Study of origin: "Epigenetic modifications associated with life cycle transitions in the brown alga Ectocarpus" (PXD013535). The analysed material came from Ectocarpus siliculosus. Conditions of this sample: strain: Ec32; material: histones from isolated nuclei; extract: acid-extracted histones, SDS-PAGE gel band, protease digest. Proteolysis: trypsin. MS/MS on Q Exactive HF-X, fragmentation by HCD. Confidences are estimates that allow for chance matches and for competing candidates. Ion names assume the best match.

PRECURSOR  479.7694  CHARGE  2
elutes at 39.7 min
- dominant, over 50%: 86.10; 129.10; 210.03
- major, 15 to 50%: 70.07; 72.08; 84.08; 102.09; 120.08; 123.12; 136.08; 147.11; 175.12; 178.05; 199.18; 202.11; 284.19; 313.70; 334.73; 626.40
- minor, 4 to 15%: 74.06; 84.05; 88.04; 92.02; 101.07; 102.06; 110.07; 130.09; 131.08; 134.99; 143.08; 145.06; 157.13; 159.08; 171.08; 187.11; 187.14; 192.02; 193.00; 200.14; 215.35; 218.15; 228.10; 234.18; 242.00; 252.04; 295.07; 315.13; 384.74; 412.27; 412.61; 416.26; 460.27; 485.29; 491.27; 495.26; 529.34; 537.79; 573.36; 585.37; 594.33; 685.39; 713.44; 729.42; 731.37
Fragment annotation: 70.07 is immonium P, 74.06 is immonium T, 86.10 is immonium L/I, 145.06 is b_2+, 175.12 is y_1+, 228.10 is b_3-H2O+, 313.70 is y_6++, 315.13 is b_4-H2O+, 416.26 is y_4+, 529.34 is y_5+, 626.40 is y_6+
Putative IDs:
  SGTSPLAGIR	confident, 99%
Mods: none
Formula: C40H71N13O14
Theoretical neutral mass: 957.5243 Da
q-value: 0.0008
Species: Ectocarpus siliculosus